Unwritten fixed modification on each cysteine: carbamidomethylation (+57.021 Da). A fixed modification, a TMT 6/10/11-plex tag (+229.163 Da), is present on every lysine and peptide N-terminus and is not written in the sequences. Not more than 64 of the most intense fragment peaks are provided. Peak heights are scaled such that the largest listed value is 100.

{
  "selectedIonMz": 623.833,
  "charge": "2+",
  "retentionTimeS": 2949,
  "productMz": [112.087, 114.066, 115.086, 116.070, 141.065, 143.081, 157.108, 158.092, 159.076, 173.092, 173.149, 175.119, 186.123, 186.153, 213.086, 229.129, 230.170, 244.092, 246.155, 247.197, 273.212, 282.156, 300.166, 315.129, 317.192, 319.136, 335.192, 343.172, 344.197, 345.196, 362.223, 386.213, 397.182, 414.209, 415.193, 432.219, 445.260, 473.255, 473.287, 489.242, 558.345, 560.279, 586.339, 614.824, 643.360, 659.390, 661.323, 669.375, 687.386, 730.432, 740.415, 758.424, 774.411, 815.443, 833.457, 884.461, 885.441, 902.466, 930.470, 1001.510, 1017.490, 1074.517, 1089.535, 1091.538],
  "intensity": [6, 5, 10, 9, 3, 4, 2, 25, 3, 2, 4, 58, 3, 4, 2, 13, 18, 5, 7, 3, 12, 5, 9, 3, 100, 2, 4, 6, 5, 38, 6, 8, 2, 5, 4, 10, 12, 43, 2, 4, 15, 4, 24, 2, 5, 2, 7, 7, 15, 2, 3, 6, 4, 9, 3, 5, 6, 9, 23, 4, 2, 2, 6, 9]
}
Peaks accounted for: 175.119 y1 | 246.155 y2 | 317.192 y3 | 432.219 y4 | 489.242 y5 | 560.279 y6 | 661.323 y7 | 774.411 y8 | 902.466 y9 | 345.196 b1 | 473.255 b2 | 586.339 b3 | 687.386 b4 | 758.424 b5 | 815.443 b6 | 930.470 b7 | 1001.510 b8 | 157.108 y1-H2O | 158.092 y1-NH3 | 229.129 y2-NH3 | 300.166 y3-NH3 | 414.209 y4-H2O | 415.193 y4-NH3 | 884.461 y9-H2O | 885.441 y9-NH3 | 669.375 b4-H2O | 740.415 b5-H2O | 445.260 a2 | 558.345 a3 | 659.390 a4 | 730.432 a5 | 614.824 precursor-H2O++ | 115.086 internal AA-CO | 143.081 internal AA | 173.092 internal TA | 244.092 internal AGN[+0.9840] | 315.129 internal AGN[+0.9840]A | 112.087 immonium R-NH3 | 230.170 cleaved tag
Hits:
- DQITAGN[+0.9840]AAR	confident
Mods: deamidation on N7
Elemental formula: C48[13C]4H88N15[15N]O19
Matched intensity: 82%
Bond coverage: 9 of 9
Measured neutral mass: 1245.651 Da
Order not fixed by the main ion series: none

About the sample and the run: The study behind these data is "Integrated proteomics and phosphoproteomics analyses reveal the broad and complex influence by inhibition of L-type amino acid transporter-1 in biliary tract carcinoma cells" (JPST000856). The sample originates from Homo sapiens. Sample conditions: strain: KKU-055; material: biliary tract cancer cells; extract: whole proteome. For digestion, trypsin was used. MS instrument: Q Exactive.